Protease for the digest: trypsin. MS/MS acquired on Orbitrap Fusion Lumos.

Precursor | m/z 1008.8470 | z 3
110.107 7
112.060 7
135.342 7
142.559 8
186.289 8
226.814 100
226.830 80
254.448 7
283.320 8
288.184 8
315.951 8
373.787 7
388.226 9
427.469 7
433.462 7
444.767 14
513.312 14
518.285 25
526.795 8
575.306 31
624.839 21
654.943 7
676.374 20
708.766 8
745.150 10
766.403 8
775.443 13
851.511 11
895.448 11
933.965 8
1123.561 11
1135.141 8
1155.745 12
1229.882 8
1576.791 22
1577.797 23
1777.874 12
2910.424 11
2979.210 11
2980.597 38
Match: (tmtpro)-AHYVLM(ox)NVEAPQEVIDELETTFR (confidence 99%)
Modified residues: a TMTpro tag on the N-terminus and oxidation on M6 | Calculated monoisotopic mass: 3023.5235 Da | Error: -1.4 ppm | Intensity explained: 35% | Backbone bonds with an ion: 11 of 22 | Stretches of unproven order: A1-H2, E9-A10, P11-V14, I15-D16, L18-R23
Interpreted peaks: {"b4(2+)": 388.226, "b5(2+)": 444.767, "b2": 513.312, "b6(2+)": 518.285, "b7(2+)": 575.306, "b8(2+)": 624.839, "b3": 676.374, "y6": 766.403, "b4": 775.443, "y7": 895.448, "y9": 1123.561, "y13": 1576.791, "y13 M+1": 1577.797}